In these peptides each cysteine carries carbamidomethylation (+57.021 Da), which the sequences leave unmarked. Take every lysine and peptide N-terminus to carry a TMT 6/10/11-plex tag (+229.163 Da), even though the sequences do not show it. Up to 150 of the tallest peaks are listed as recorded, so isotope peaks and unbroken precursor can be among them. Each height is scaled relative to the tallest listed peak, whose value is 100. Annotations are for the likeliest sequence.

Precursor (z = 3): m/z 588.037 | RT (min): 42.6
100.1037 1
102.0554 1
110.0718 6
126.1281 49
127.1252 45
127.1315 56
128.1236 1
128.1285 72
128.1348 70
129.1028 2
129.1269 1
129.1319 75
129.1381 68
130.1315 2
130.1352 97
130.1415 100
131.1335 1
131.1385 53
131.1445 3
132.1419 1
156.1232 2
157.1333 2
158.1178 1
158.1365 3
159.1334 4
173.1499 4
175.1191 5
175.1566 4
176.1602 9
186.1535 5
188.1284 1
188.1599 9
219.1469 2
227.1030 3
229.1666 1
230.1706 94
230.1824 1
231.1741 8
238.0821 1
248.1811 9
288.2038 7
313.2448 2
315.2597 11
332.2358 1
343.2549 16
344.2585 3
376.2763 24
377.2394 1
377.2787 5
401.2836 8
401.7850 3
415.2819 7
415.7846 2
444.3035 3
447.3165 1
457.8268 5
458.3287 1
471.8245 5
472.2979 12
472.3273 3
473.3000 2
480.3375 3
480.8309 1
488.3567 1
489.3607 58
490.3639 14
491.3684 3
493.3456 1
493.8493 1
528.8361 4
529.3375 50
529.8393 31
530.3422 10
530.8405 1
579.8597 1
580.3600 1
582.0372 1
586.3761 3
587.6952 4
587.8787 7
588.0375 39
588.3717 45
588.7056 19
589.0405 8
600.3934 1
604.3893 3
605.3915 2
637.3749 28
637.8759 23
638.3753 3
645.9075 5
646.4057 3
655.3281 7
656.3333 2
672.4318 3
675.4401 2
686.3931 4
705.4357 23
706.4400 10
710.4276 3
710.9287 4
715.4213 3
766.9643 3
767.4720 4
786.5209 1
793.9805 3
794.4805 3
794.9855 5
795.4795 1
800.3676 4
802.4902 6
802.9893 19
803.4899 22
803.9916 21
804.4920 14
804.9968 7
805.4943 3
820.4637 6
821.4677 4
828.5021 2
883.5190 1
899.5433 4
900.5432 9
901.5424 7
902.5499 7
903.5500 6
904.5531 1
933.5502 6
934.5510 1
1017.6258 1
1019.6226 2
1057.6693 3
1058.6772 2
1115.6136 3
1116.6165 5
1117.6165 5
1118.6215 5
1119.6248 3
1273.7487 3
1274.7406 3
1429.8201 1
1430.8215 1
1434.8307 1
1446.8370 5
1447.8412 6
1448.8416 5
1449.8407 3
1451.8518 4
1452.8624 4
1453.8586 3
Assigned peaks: 376.2763 y1; 489.3607 y2; 604.3893 y3; 705.4357 y4; 820.4637 y5; 933.5502 y6; 645.9075 y7++; 710.4276 y8++; 343.2549 b1; 472.2979 b2; 415.2819 b3++; 471.8245 b4++; 1057.6693 b5; 529.3375 b5++; 579.8597 b6++; 1273.7487 b7; 637.3749 b7++; 586.3761 y3-H2O; 315.2597 a1; 444.3035 a2; 582.0372 precursor-H2O+++; 588.0375 precursor+++; 600.3934 int EKL; 715.4213 int EKLD; 102.0554 imm(E); 230.1706 whole tag; 126.1281 reporter; 127.1252 reporter; 127.1315 reporter; 128.1236 reporter; 128.1285 reporter; 128.1348 reporter; 129.1269 reporter; 129.1319 reporter; 129.1381 reporter; 130.1315 reporter; 130.1352 reporter; 130.1415 reporter; 131.1335 reporter; 131.1385 reporter; 131.1445 reporter; 132.1419 reporter M+1; 231.1741 whole tag M+1; 344.2585 b1 M+1; 377.2787 y1 M+1; 415.7846 b3++ M+1; 472.3273 b4++ M+1; 473.3000 b2 M+1; 490.3639 y2 M+1; 491.3684 y2 M+2; 529.8393 b5++ M+1; 530.3422 b5++ M+2; 530.8405 b5++ M+3; 580.3600 b6++ M+1; 588.3717 precursor+++ M+1; 588.7056 precursor+++ M+2; 589.0405 precursor+++ M+3; 605.3915 y3 M+1; 637.8759 b7++ M+1; 638.3753 b7++ M+2; 646.4057 y7++ M+1; 706.4400 y4 M+1; 710.9287 y8++ M+1; 821.4677 y5 M+1; 934.5510 y6 M+1; 1058.6772 b5 M+1
Peptide call: LEKLDTDLK
ID confidence: 0.99
Competing matches: none found
PTMs: only the fixed ones | Calculated mass: 1761.0856 Da | Backbone bonds with an ion: 8 of 8 | Protein match: COP9 signalosome complex subunit 1 (Gps1, Q99LD4) | Location: 122-130 | Observed mass: 1761.089 Da

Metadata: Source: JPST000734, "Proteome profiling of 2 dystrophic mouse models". Species of origin: Mus musculus. Sample details: strain: C57BL/6 background; material: tibialis anterior muscle; health: mixed: healthy and Duchenne muscular dystrophy models; time: 80 weeks of age; multiplexed genotypes: wild type, mdx, mdx52 (3 mice each); fraction: IEF fraction 54. Enzyme used for proteolysis: trypsin. These are HCD spectra acquired on Q Exactive.